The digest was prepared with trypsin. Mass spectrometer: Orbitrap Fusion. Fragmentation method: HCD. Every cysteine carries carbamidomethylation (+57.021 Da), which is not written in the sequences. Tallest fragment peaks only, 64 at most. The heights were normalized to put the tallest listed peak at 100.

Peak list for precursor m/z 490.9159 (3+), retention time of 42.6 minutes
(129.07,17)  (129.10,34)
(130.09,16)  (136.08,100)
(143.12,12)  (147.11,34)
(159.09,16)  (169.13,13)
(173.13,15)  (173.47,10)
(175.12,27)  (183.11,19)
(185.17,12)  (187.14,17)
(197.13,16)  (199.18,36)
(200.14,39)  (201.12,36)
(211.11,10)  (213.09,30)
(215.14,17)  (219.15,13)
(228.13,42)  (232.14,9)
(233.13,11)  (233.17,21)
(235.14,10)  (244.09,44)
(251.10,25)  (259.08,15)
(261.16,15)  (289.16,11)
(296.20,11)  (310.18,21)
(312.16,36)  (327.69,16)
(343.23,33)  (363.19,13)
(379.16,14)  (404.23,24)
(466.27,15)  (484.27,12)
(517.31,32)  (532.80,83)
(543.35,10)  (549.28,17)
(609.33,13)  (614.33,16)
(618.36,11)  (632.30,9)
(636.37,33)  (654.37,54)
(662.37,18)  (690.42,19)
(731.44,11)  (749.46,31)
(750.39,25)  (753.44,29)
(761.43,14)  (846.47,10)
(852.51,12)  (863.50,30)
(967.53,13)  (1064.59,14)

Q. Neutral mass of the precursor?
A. Evaluating 3 × (m/z − 1.00728) gives 1469.726 Da.

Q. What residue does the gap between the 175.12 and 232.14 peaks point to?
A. The gap is 57.02, which matches glycine (G), residue mass 57.02.

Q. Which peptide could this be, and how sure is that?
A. AGDYPDVVHLATGR
ID confidence: very high, 99%

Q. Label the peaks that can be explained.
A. 129.07 b(2); 136.08 imm(Y); 175.12 y(1); 232.14 y(2); 244.09 b(3); 312.16 PDV internal; 327.69 y(6)^2; 404.23 y(4); 484.27 y(9)^2; 517.31 y(5); 532.80 y(10)^2; 614.33 y(11)^2; 654.37 y(6); 753.44 y(7); 852.51 y(8); 967.53 y(9); 1064.59 y(10)

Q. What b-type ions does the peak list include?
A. b2 and b3.